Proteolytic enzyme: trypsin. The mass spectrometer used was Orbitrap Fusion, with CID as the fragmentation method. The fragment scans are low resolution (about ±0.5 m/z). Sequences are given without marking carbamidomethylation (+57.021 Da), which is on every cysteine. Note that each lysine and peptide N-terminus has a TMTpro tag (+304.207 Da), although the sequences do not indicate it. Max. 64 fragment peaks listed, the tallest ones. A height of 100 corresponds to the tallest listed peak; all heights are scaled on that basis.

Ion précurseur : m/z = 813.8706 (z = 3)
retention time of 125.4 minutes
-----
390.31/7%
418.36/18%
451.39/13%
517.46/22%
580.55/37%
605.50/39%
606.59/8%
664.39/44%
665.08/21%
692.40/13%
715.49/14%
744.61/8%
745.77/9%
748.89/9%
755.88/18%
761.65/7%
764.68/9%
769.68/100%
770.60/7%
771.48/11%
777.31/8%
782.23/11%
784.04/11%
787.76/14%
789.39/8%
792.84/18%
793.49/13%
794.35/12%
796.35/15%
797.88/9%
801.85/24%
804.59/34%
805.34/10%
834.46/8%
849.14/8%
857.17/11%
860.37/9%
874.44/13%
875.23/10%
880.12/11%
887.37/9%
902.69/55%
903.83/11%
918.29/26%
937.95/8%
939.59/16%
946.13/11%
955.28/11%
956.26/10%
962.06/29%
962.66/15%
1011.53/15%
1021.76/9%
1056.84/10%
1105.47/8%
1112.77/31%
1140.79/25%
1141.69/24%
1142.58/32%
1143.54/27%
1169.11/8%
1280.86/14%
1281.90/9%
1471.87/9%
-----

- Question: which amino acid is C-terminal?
  Lysine (K)

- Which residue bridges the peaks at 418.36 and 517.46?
  The spacing of 99.10 matches valine (V), whose residue mass is 99.07.

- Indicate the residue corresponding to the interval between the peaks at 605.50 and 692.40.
  The observed gap, 86.90, agrees with the residue mass of serine (S), 87.03.

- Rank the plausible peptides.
  LVPIKPAPLPLSPGK (confidence 99%)

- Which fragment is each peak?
    769.68 b9²⁺
  902.69 y6
  664.39 b7²⁺
  605.50 y3
  580.55 b5²⁺
  1112.77 y8
  962.06 y13²⁺
  918.29 b12²⁺
  517.46 b2
  418.36 b1
  1280.86 y10
  692.40 y4
  451.39 y1
  903.83 y6 isotope
  857.17 y11²⁺
  1281.90 y10 isotope
  606.59 y3 isotope
  390.31 a1

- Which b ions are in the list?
  b1, b2, b5, b7, b9 and b12.